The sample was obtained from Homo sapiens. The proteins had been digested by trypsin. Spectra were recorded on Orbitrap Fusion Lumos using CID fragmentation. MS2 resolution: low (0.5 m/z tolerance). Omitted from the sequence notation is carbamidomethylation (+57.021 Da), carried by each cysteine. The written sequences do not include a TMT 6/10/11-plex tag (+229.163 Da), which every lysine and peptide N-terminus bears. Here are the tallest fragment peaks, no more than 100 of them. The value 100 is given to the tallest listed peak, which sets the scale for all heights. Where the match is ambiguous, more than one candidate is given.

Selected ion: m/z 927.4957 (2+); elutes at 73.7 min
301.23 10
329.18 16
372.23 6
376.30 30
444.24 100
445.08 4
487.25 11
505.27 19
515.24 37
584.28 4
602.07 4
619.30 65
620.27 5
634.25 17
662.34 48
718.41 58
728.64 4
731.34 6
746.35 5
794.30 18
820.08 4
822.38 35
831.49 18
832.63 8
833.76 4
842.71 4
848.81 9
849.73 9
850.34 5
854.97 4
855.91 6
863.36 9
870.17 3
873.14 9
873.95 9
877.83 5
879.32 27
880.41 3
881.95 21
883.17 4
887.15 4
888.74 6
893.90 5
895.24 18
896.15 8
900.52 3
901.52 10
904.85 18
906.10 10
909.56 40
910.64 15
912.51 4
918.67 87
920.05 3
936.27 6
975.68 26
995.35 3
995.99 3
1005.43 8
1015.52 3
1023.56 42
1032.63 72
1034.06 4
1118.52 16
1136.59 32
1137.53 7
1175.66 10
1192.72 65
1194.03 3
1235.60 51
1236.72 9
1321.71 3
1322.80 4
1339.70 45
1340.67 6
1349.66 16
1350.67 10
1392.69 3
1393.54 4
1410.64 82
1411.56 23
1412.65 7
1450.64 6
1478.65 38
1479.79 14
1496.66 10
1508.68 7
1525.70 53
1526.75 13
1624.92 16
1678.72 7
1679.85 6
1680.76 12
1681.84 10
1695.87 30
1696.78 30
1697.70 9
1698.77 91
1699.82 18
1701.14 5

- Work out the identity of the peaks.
  376.30  y1 +K
505.27  y2 +E
619.30  y3 +N
718.41  y4 +V
831.49  y5 +I
975.68  y7 +GS
1032.63  y8 +G
1192.72  y9 +C
1339.70  y10 +F
1410.64  y11 +A
1525.70  y12 +D
329.18  b1 +V
444.24  b2 +D
515.24  b3 +A
662.34  b4 +F
822.38  b5 +C
879.32  b6 +G
936.27  b7 +G
1023.56  b8 +S
1136.59  b9 +I
1235.60  b10 +V
1349.66  b11 +N
1478.65  b12 +E
900.52  y6-H2O
901.52  y6-NH3
1015.52  y8-NH3
1175.66  y9-NH3
1392.69  y11-H2O
1508.68  y12-NH3
1005.43  b8-H2O
1118.52  b9-H2O
301.23  a1
634.25  a4
794.30  a5
1450.64  a12
487.25  a3 or y2-H2O
918.67  precursor-H2O 2+
445.08  b2 iso1
620.27  y3 iso1
832.63  y5 iso1
880.41  b6 iso1
1137.53  b9 iso1
1236.72  b10 iso1
1340.67  y10 iso1
1350.67  b11 iso1
1411.56  y11 iso1
1479.79  b12 iso1
1526.75  y12 iso1

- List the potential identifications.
  VDAFCGGSIVNEK
Confidence: very high, 99%